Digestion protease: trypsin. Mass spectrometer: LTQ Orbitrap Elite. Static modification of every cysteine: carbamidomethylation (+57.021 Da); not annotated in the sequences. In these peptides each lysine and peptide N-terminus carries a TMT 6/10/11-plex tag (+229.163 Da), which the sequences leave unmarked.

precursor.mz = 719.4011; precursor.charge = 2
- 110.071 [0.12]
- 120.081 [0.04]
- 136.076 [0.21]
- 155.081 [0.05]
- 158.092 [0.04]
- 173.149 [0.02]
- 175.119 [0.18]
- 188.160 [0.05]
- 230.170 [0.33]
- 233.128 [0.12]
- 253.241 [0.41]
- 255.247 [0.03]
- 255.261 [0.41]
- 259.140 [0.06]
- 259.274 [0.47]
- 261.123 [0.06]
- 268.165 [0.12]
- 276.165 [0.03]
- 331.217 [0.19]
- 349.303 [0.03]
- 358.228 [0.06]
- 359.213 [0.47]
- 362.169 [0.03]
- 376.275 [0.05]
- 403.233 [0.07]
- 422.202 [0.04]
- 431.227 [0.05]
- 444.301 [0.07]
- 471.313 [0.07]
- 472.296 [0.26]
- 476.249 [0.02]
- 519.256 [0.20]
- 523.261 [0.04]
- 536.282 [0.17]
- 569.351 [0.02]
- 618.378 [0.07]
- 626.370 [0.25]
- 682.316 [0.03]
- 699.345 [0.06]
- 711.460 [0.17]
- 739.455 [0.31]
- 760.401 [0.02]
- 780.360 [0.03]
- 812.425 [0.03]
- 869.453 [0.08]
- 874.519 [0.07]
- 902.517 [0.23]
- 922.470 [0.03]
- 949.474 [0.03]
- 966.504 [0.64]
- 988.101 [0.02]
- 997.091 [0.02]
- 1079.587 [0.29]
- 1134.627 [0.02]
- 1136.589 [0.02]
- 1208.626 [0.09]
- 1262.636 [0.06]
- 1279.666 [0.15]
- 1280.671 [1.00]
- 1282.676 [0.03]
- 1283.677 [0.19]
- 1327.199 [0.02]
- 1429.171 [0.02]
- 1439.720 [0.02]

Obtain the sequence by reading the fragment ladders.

A precursor at m/z 719.4011 with charge 2+ means a neutral mass of 1436.788 Da.

For the y series, read from the C-terminus and start from water plus a proton (19.018):
y1 175.119: +156.101 = R
y2 276.165: +101.046 = T
y4 536.282: +260.117 = a mass that would fit L/I + M(+15.99), or P + Y
y5 699.345: +163.063 = Y
y6 812.425: +113.080 = L/I
y7 869.453: +57.028 = G
y8 966.504: +97.051 = P
y9 1079.587: +113.083 = L/I
From the end of the y ladder to the whole peptide (MH+): 358.21 = E with the terminal +229.16

b ladder (N-terminus first), start = proton (1.007):
b1 359.213: +358.206 = E with the terminal +229.16
b2 472.296: +113.083 = L/I
b3 569.351: +97.055 = P
b4 626.370: +57.019 = G
b5 739.455: +113.085 = L/I
b6 902.517: +163.062 = Y

Together the steps give ELPGLY[260.117 Da]TR, with each open stretch written as its mass. L stands for leucine or isoleucine, which have the same mass.

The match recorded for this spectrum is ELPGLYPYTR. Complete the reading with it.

The gap of 260.117 is PY, calculated 260.116.
The whole peptide comes to 1436.787 Da, against 1436.788 measured.

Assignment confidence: near certain
Identified fragments: 966.504 (y8), 359.213 (b1), 230.170 (intact tag), 739.455 (b5), 1079.587 (y9), 472.296 (b2), 626.370 (b4), 902.517 (b6), 136.076 (imm(Y)), 519.256 (y4-NH3), 331.217 (a1), 175.119 (y1), 711.460 (a5), 536.282 (y4), 233.128 (int. YP-CO), 268.165 (int. LPG), 869.453 (y7), 874.519 (a6), 444.301 (a2), 259.140 (y2-NH3), 261.123 (int. YP), 699.345 (y5), 431.227 (int. PGLY), 155.081 (int. PG), 158.092 (y1-NH3), 422.202 (y3-NH3), 276.165 (y2), 949.474 (y8-NH3), 362.169 (int. PYT), 682.316 (y5-NH3), 812.425 (y6), 569.351 (b3)